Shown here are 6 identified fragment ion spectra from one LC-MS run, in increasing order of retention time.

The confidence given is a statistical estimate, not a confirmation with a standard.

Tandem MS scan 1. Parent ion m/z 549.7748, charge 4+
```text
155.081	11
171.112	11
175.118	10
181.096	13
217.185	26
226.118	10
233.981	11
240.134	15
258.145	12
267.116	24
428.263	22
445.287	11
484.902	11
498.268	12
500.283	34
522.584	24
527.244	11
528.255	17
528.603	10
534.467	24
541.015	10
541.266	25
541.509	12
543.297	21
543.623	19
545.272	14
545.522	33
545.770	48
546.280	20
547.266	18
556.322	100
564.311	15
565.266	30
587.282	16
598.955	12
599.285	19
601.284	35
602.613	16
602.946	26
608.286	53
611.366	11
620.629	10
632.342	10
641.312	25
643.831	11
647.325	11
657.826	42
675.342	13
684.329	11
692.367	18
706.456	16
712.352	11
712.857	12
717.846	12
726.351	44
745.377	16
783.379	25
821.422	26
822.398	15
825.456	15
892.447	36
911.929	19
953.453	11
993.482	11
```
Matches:
- QEELRRMEELHNQEVQK, probability 0.90
Modifications: none | Chemical formula: C90H150N30O32S | Calculated mass: 2195.0753 Da | Mass error: -2.4 ppm | Bonds covered: 7 of 16 | Protein match: Non-POU domain-containing octamer-binding protein (Nono, Q99K48) | Observed mass: 2195.070 Da
Peak annotations:
```text
155.081	11 <?>
171.112	11 <?>
175.118	10 <?>
181.096	13 <?>
217.185	26 <?>
226.118	10 <?>
233.981	11 <?>
240.134	15 <?>
258.145	12 <y2-NH3>
267.116	24 <?>
428.263	22 <?>
445.287	11 <?>
484.902	11 <?>
498.268	12 <y8++>
500.283	34 <?>
522.584	24 <b12+++>
527.244	11 <?>
528.255	17 <b8-NH3++>
528.603	10 <?>
534.467	24 <?>
541.015	10 <?>
541.266	25 <?>
541.509	12 <?>
543.297	21 <?>
543.623	19 <?>
545.272	14 <precursor-H2O++++>
545.522	33 <precursor-NH3++++>
545.770	48 <precursor-NH3++++ iso1>
546.280	20 <?>
547.266	18 <?>
556.322	100 <?>
564.311	15 <?>
565.266	30 <b13+++>
587.282	16 <?>
598.955	12 <?>
599.285	19 <?>
601.284	35 <b9++>
602.613	16 <?>
602.946	26 <?>
608.286	53 <b14+++>
611.366	11 <?>
620.629	10 <?>
632.342	10 <?>
641.312	25 <b15+++>
643.831	11 <?>
647.325	11 <?>
657.826	42 <b10++>
675.342	13 <?>
684.329	11 <y11-NH3++>
692.367	18 <?>
706.456	16 <?>
712.352	11 <?>
712.857	12 <?>
717.846	12 <b11-NH3++>
726.351	44 <b11++>
745.377	16 <y6>
783.379	25 <b12++>
821.422	26 <?>
822.398	15 <?>
825.456	15 <?>
892.447	36 <?>
911.929	19 <b14++>
953.453	11 <?>
993.482	11 <?>
```

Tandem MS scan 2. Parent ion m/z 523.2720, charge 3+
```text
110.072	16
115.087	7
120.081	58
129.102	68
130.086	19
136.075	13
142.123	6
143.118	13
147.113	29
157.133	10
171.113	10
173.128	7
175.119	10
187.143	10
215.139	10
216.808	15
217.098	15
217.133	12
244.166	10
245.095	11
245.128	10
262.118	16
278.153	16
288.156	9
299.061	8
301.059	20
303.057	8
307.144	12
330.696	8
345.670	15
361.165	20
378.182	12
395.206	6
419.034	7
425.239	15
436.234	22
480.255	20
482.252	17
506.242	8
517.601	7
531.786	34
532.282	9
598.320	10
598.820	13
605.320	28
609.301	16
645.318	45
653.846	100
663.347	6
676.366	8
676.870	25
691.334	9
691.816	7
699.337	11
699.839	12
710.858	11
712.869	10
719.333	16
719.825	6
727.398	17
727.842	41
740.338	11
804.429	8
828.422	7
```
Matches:
- FNPFVTSDRSKNR, probability 0.99
Modifications: none | Chemical formula: C68H106N22O21 | Calculated mass: 1566.7903 Da | Mass error: +2.5 ppm | Bonds covered: 5 of 12 | Observed mass: 1566.794 Da
Peak annotations:
```text
110.072	16 <?>
115.087	7 <?>
120.081	58 <immonium F>
129.102	68 <?>
130.086	19 <?>
136.075	13 <?>
142.123	6 <?>
143.118	13 <?>
147.113	29 <?>
157.133	10 <?>
171.113	10 <?>
173.128	7 <?>
175.119	10 <y1>
187.143	10 <?>
215.139	10 <?>
216.808	15 <?>
217.098	15 <?>
217.133	12 <?>
244.166	10 <?>
245.095	11 <b2-NH3>
245.128	10 <?>
262.118	16 <b2>
278.153	16 <?>
288.156	9 <internal VTS>
299.061	8 <?>
301.059	20 <?>
303.057	8 <?>
307.144	12 <?>
330.696	8 <y5++>
345.670	15 <?>
361.165	20 <?>
378.182	12 <?>
395.206	6 <?>
419.034	7 <?>
425.239	15 <?>
436.234	22 <y11+++>
480.255	20 <?>
482.252	17 <y8++>
506.242	8 <b4>
517.601	7 <precursor-NH3+++>
531.786	34 <y9++>
532.282	9 <?>
598.320	10 <?>
598.820	13 <?>
605.320	28 <?>
609.301	16 <?>
645.318	45 <?>
653.846	100 <y11++>
663.347	6 <?>
676.366	8 <?>
676.870	25 <?>
691.334	9 <?>
691.816	7 <?>
699.337	11 <?>
699.839	12 <?>
710.858	11 <?>
712.869	10 <?>
719.333	16 <?>
719.825	6 <?>
727.398	17 <?>
727.842	41 <?>
740.338	11 <?>
804.429	8 <?>
828.422	7 <?>
```

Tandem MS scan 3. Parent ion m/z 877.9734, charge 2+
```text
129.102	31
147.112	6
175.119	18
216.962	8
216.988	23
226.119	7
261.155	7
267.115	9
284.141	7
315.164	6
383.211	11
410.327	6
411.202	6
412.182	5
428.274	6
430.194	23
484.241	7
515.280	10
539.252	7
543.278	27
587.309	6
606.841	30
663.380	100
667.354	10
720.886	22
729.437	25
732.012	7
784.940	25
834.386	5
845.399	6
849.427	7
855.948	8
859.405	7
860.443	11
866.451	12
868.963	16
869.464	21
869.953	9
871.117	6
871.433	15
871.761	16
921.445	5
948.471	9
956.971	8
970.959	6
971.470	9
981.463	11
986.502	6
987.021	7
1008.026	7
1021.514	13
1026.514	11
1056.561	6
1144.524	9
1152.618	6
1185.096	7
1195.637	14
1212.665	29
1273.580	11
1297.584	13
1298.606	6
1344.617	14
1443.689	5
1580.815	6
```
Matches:
- GEKDIPGLTDTTVPRR, probability 0.90
Modifications: none | Chemical formula: C74H127N23O26 | Calculated mass: 1753.9323 Da | Mass error: -0.0 ppm | Bonds covered: 7 of 15 | Protein match: Small ribosomal subunit protein eS6 (Rps6, P62754) | Observed mass: 1753.932 Da
Peak annotations:
```text
129.102	31 <?>
147.112	6 <?>
175.119	18 <y1>
216.962	8 <?>
216.988	23 <?>
226.119	7 <?>
261.155	7 <?>
267.115	9 <?>
284.141	7 <?>
315.164	6 <b3>
383.211	11 <?>
410.327	6 <?>
411.202	6 <?>
412.182	5 <b4-H2O>
428.274	6 <y3>
430.194	23 <b4>
484.241	7 <internal PGLTD>
515.280	10 <a5>
539.252	7 <?>
543.278	27 <b5>
587.309	6 <?>
606.841	30 <y11++>
663.380	100 <y12++>
667.354	10 <?>
720.886	22 <y13++>
729.437	25 <y6>
732.012	7 <?>
784.940	25 <y14++>
834.386	5 <?>
845.399	6 <?>
849.427	7 <?>
855.948	8 <?>
859.405	7 <?>
860.443	11 <?>
866.451	12 <?>
868.963	16 <precursor-H2O++>
869.464	21 <precursor-NH3++>
869.953	9 <?>
871.117	6 <?>
871.433	15 <?>
871.761	16 <?>
921.445	5 <?>
948.471	9 <?>
956.971	8 <?>
970.959	6 <?>
971.470	9 <?>
981.463	11 <?>
986.502	6 <?>
987.021	7 <?>
1008.026	7 <?>
1021.514	13 <?>
1026.514	11 <b10>
1056.561	6 <?>
1144.524	9 <?>
1152.618	6 <?>
1185.096	7 <?>
1195.637	14 <y11-NH3>
1212.665	29 <y11>
1273.580	11 <?>
1297.584	13 <?>
1298.606	6 <?>
1344.617	14 <?>
1443.689	5 <?>
1580.815	6 <b15>
```

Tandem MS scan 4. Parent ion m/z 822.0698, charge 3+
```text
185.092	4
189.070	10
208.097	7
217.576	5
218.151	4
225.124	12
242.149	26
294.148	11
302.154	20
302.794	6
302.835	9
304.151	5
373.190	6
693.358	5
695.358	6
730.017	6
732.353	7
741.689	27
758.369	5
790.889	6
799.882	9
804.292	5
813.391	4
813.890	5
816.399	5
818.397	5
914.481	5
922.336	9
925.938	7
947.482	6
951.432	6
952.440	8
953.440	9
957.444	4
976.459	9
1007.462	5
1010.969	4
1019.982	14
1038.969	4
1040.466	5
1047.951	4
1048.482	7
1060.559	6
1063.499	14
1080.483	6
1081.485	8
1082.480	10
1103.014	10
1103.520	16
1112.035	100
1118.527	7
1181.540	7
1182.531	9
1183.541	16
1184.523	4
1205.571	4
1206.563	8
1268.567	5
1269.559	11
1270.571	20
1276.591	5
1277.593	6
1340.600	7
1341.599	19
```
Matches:
- LQPSSTSESMDQLLSKNREGEK, probability 0.90
Modifications: none | Chemical formula: C100H170N30O40S | Calculated mass: 2463.1911 Da | Mass error: -1.4 ppm | Bonds covered: 9 of 21 | Protein match: Ataxin-2 (Atxn2, O70305) | Observed mass: 2463.188 Da
Peak annotations:
```text
185.092	4 <?>
189.070	10 <?>
208.097	7 <?>
217.576	5 <?>
218.151	4 <?>
225.124	12 <b2-NH3>
242.149	26 <b2>
294.148	11 <?>
302.154	20 <?>
302.794	6 <?>
302.835	9 <?>
304.151	5 <?>
373.190	6 <?>
693.358	5 <?>
695.358	6 <?>
730.017	6 <?>
732.353	7 <y6>
741.689	27 <y20+++>
758.369	5 <?>
790.889	6 <?>
799.882	9 <?>
804.292	5 <?>
813.391	4 <?>
813.890	5 <?>
816.399	5 <precursor-NH3+++>
818.397	5 <?>
914.481	5 <?>
922.336	9 <?>
925.938	7 <y16++>
947.482	6 <y8>
951.432	6 <?>
952.440	8 <?>
953.440	9 <?>
957.444	4 <?>
976.459	9 <y17++>
1007.462	5 <?>
1010.969	4 <y18-H2O++>
1019.982	14 <y18++>
1038.969	4 <?>
1040.466	5 <?>
1047.951	4 <?>
1048.482	7 <b10>
1060.559	6 <y9>
1063.499	14 <y19++>
1080.483	6 <?>
1081.485	8 <?>
1082.480	10 <?>
1103.014	10 <y20-H2O++>
1103.520	16 <y20-NH3++>
1112.035	100 <y20++>
1118.527	7 <?>
1181.540	7 <?>
1182.531	9 <?>
1183.541	16 <?>
1184.523	4 <?>
1205.571	4 <?>
1206.563	8 <?>
1268.567	5 <?>
1269.559	11 <?>
1270.571	20 <?>
1276.591	5 <?>
1277.593	6 <?>
1340.600	7 <?>
1341.599	19 <?>
```
Probably co-isolated: MGIASTEEETQAVM[Oxidation]K (2+), giving b2 189.070, y2 294.148, b3 302.154, b4 373.190, y6 693.358, y8 951.432, y9 1080.483

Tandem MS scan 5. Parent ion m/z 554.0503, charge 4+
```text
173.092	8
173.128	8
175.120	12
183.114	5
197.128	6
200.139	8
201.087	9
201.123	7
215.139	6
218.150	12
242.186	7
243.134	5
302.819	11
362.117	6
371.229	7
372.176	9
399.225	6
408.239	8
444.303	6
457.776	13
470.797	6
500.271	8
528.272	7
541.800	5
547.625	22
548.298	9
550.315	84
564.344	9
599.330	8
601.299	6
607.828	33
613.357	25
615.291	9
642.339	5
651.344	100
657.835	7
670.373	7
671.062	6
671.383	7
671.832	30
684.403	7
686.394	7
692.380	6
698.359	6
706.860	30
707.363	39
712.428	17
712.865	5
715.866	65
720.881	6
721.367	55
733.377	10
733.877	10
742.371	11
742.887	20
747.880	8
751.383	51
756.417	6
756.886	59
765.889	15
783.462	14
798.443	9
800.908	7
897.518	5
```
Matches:
- LKELEVAESDGQVELERLR, probability 0.99
Modifications: none | Chemical formula: C94H161N27O34 | Calculated mass: 2212.1699 Da | Mass error: +1.0 ppm | Bonds covered: 12 of 18 | Protein match: Hsp90 co-chaperone Cdc37 (Cdc37, Q61081) | Observed mass: 2212.172 Da
Peak annotations:
```text
173.092	8 <internal AE-CO>
173.128	8 <?>
175.120	12 <y1>
183.114	5 <?>
197.128	6 <?>
200.139	8 <?>
201.087	9 <internal AE>
201.123	7 <?>
215.139	6 <internal EL-CO>
218.150	12 <?>
242.186	7 <b2>
243.134	5 <internal EL>
302.819	11 <?>
362.117	6 <?>
371.229	7 <b3>
372.176	9 <internal ELE>
399.225	6 <?>
408.239	8 <y6++>
444.303	6 <y3>
457.776	13 <y7++>
470.797	6 <?>
500.271	8 <b9++>
528.272	7 <?>
541.800	5 <y9-NH3++>
547.625	22 <?>
548.298	9 <?>
550.315	84 <y9++>
564.344	9 <?>
599.330	8 <?>
601.299	6 <?>
607.828	33 <y10++>
613.357	25 <b5>
615.291	9 <?>
642.339	5 <y11-H2O++>
651.344	100 <y11++>
657.835	7 <?>
670.373	7 <?>
671.062	6 <?>
671.383	7 <?>
671.832	30 <?>
684.403	7 <?>
686.394	7 <?>
692.380	6 <?>
698.359	6 <?>
706.860	30 <y12-H2O++>
707.363	39 <y12-H2O++ iso1>
712.428	17 <b6>
712.865	5 <?>
715.866	65 <y12++>
720.881	6 <?>
721.367	55 <?>
733.377	10 <?>
733.877	10 <?>
742.371	11 <?>
742.887	20 <?>
747.880	8 <?>
751.383	51 <y13++>
756.417	6 <?>
756.886	59 <?>
765.889	15 <?>
783.462	14 <b7>
798.443	9 <y6-NH3>
800.908	7 <?>
897.518	5 <y7-NH3>
```

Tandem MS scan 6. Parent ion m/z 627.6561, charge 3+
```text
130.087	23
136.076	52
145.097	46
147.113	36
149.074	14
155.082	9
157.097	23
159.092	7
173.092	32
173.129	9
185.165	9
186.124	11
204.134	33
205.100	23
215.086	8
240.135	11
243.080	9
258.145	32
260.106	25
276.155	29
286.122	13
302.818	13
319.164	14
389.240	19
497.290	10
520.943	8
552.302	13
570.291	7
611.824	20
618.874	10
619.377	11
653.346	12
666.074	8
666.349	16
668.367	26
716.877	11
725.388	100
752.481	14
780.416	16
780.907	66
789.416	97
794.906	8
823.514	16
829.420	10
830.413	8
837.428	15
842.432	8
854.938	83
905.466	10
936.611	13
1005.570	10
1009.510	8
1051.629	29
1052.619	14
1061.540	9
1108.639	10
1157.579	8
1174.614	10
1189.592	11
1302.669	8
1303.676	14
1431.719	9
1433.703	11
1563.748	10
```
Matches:
- ATMQNLNDRLATYLEK, probability 0.99
Modifications: none | Chemical formula: C80H133N23O27S | Calculated mass: 1879.9462 Da | Mass error: +0.1 ppm | Bonds covered: 13 of 15 | Protein match: Keratin, type I cytoskeletal 23 (Krt23, Q99PS0) | Observed mass: 1879.946 Da
Peak annotations:
```text
130.087	23 <y1-NH3>
136.076	52 <immonium Y>
145.097	46 <a2>
147.113	36 <y1>
149.074	14 <?>
155.082	9 <b2-H2O>
157.097	23 <?>
159.092	7 <?>
173.092	32 <b2>
173.129	9 <?>
185.165	9 <?>
186.124	11 <?>
204.134	33 <?>
205.100	23 <?>
215.086	8 <?>
240.135	11 <?>
243.080	9 <?>
258.145	32 <y2-H2O>
260.106	25 <internal MQ>
276.155	29 <y2>
286.122	13 <b3-H2O>
302.818	13 <?>
319.164	14 <?>
389.240	19 <y3>
497.290	10 <y8++>
520.943	8 <?>
552.302	13 <y4>
570.291	7 <y14+++>
611.824	20 <y10++>
618.874	10 <?>
619.377	11 <?>
653.346	12 <y5>
666.074	8 <?>
666.349	16 <?>
668.367	26 <y11++>
716.877	11 <y12-NH3++>
725.388	100 <y12++>
752.481	14 <?>
780.416	16 <y13-H2O++>
780.907	66 <y13-NH3++>
789.416	97 <y13++>
794.906	8 <?>
823.514	16 <?>
829.420	10 <?>
830.413	8 <?>
837.428	15 <?>
842.432	8 <?>
854.938	83 <y14++>
905.466	10 <y15++>
936.611	13 <?>
1005.570	10 <?>
1009.510	8 <?>
1051.629	29 <?>
1052.619	14 <?>
1061.540	9 <?>
1108.639	10 <?>
1157.579	8 <b10>
1174.614	10 <?>
1189.592	11 <?>
1302.669	8 <?>
1303.676	14 <?>
1431.719	9 <?>
1433.703	11 <?>
1563.748	10 <?>
```

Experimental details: Derived from Mus musculus. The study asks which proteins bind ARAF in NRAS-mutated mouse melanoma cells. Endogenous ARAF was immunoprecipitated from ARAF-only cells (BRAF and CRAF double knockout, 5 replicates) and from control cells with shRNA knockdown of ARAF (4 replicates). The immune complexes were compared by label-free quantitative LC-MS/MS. The sample: strain: NRAS-mutated mouse melanoma cells; material: cultured melanoma cells; medium: HAM F-12 with 10% fetal bovine serum; extract: anti-ARAF immunoprecipitation, on-bead tryptic digest. Proteins were proteolysed with trypsin. The peptide ions were fragmented by HCD; the mass spectrometer was Q Exactive HF-X.